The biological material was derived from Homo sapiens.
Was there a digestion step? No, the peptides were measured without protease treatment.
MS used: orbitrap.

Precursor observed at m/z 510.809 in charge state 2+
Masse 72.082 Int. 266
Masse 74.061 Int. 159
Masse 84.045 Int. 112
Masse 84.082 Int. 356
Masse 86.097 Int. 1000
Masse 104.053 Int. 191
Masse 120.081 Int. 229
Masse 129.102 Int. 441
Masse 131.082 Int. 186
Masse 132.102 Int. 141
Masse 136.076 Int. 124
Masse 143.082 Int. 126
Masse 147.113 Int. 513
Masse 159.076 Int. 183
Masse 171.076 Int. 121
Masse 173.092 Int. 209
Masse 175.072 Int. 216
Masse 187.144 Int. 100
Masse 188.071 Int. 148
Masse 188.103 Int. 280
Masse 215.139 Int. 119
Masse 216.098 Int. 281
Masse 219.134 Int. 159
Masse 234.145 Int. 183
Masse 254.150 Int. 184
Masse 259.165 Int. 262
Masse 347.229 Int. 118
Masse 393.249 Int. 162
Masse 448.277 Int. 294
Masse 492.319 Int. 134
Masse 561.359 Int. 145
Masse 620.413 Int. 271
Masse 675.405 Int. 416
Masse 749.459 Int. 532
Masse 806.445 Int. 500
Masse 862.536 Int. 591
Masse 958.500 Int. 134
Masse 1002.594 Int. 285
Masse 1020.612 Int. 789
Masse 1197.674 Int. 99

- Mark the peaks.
  147.113 is y1; 393.249 is y3; 492.319 is y4; 620.413 is y5; 749.459 is y6; 862.536 is y7; 159.076 is b2; 129.102 is y1-H2O; 254.150 is b3-H2O; 131.082 is a2; 1020.612 is parent; 72.082 is V immonium; 74.061 is T immonium; 84.045 is E-H2O immonium; 84.082 is K-NH3 immonium; 86.097 is L/I immonium; 120.081 is F immonium

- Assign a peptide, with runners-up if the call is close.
  GTIEKVFVK [0.99]
Apparently also in the isolation window: NTMNITISK, 2+, precursor 511.27. Ions: 216.098 is b2; 234.145 is y2; 347.229 is y3; 448.277 is y4; 561.359 is y5; 675.405 is y6; 806.445 is y7